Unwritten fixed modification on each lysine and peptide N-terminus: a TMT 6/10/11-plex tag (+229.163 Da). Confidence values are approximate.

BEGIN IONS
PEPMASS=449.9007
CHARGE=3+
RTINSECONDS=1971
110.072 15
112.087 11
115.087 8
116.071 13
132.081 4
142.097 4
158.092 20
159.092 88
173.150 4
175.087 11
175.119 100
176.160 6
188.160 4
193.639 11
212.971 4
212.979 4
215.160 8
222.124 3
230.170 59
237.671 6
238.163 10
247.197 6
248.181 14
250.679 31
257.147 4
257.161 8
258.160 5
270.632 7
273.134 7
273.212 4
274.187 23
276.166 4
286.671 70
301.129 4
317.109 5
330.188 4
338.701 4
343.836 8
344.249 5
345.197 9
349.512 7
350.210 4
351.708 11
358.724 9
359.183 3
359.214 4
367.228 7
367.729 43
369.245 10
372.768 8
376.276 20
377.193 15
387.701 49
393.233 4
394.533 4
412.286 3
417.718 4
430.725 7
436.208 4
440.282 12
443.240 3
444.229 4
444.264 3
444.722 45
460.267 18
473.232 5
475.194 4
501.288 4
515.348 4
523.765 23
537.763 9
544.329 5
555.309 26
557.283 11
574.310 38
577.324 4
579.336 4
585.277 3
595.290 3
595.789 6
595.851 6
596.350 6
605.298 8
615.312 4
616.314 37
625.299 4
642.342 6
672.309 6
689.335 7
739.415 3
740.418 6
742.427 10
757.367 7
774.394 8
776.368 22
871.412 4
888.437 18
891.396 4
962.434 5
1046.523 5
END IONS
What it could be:
1) RADSDNWVR, probability 0.99
Monoisotopic mass: 1346.6894 Da
Bond coverage: 8 of 8
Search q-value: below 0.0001
Source protein: Titin (TTN, A0A5F5PKC5)
Position in protein: 20519-20527
Measured neutral mass: 1346.680 Da
Stretches of unproven order: none
Annotation: 175.119 y1 +R, 274.187 y2 +V, 460.267 y3 +W, 574.310 y4 +N, 689.335 y5 +D, 776.368 y6 +S, 891.396 y7 +D, 962.434 y8 +A, 193.639 b1++ +R, 286.671 b3++ +AD, 330.188 b4++ +S, 774.394 b5 +D, 387.701 b5++, 888.437 b6 +N, 444.722 b6++, 537.763 b7++ +W, 158.092 y1-NH3, 257.161 y2-NH3, 443.240 y3-NH3, 222.124 y3-NH3++, 557.283 y4-NH3, 672.309 y5-NH3, 440.282 b2-NH3, 555.309 b3-NH3, 642.342 b4-NH3, 757.367 b5-NH3, 871.412 b6-NH3, 436.208 b6-NH3++, 444.229 precursor-NH3+++, 273.134 int. NW-CO, 301.129 int. NW, 317.109 int. SDN, 112.087 immonium R-NH3, 159.092 immonium W, 230.170 whole tag

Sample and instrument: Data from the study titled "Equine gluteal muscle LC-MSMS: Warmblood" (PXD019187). Species: Equus caballus. Snap-frozen gluteal muscle in RIPA buffer; FASP trypsin digest; C18 desalting; TMT10 labelling, pooled; OFFGEL fractionation into 12 fractions; EASY-nLC 1200 C18 nano-LC; Q Exactive HF-X, top 20 HCD. Sample details: strain: Warmblood; material: gluteus medius muscle; mixed groups: myofibrillar myopathy and control horses in one TMT10 set; extract: RIPA buffer protein extract, tryptic peptides. Protease for the digest: trypsin.